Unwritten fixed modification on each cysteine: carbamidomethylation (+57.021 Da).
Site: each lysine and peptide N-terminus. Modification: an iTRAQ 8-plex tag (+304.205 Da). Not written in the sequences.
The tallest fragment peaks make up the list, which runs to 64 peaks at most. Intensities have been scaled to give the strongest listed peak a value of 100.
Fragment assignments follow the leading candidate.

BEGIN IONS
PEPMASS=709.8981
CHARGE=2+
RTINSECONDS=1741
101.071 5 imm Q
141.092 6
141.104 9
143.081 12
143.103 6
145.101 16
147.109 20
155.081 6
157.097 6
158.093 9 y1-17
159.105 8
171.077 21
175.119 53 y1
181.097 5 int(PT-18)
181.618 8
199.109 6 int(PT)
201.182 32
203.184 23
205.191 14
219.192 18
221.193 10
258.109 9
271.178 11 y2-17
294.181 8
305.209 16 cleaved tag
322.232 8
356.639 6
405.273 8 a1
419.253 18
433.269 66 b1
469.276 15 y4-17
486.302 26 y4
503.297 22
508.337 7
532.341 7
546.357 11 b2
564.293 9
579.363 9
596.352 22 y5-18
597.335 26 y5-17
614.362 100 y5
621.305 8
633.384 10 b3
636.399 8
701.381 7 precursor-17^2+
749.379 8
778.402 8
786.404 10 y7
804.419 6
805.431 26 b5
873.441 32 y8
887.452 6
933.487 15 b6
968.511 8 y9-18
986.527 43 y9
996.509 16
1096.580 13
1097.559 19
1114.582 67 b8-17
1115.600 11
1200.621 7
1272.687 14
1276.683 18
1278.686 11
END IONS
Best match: QLSGDQPTIR [secure]
Formula: C53[13C]7H103N18[15N]O20; Calculated monoisotopic mass: 1417.7832 Da; Error: -1.1 ppm; Explained intensity: 56%; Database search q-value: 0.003

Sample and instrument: Sample from Capra hircus. Experimental condition: strain: Anhui white goat; material: ovary; itraq mix: prepubertal and pubertal ovaries. The protease here was trypsin. Spectra were acquired on Q Exactive HF.